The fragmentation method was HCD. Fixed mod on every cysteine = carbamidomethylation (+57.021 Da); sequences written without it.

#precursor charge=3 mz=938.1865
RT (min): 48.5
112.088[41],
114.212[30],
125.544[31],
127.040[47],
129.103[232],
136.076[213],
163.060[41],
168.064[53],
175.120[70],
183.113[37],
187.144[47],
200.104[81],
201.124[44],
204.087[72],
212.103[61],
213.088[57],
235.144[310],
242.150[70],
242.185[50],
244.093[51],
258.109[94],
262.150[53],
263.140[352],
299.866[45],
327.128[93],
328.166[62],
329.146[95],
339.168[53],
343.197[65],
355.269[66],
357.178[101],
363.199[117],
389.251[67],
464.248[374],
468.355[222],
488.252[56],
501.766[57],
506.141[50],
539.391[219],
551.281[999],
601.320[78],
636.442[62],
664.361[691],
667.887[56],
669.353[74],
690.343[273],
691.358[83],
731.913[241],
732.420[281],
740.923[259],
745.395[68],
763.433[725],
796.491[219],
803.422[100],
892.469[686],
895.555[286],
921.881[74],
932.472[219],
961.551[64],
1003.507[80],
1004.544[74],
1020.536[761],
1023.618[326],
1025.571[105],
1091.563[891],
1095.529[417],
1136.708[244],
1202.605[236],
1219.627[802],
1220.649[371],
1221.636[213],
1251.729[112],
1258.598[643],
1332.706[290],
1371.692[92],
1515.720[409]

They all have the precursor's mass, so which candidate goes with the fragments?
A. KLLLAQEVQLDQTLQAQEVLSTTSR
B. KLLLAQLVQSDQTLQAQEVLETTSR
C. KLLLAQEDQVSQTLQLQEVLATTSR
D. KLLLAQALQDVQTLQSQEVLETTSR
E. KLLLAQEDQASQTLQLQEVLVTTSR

Choice A, KLLLAQEVQLDQTLQAQEVLSTTSR. Totals of matched b and y ions: 23 for A, 9 for B, 10 for C, 9 for D and 9 for E.

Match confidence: 0.99
Assigned peaks:
551.28,y5
1091.56,y10
1219.63,y11
1020.54,y9
763.43,y7
664.36,y6
892.47,y8
464.25,y4
1220.65,y22-H2O++
1023.62,b9
1332.71,y12
895.56,b8
732.42,b13-NH3++
740.92,b13++
1136.71,b10
731.91,b13-H2O++
1202.61,y11-NH3
468.36,b4
539.39,b5
796.49,b7
363.20,y3
1251.73,b11
1025.57,b18++
357.18,internal QEV
329.15,internal AQE
258.11,internal QE
200.10,internal AQ
1003.51,y9-NH3
601.32,y11-H2O++
175.12,y1
242.15,internal QL
355.27,b3
343.20,internal QTL
501.77,y9-H2O++
339.17,internal QEV-H2O
262.15,y2
244.09,internal DQ
242.19,b2
201.12,internal LS
112.09,imm(R-NH3)
183.11,internal LS-H2O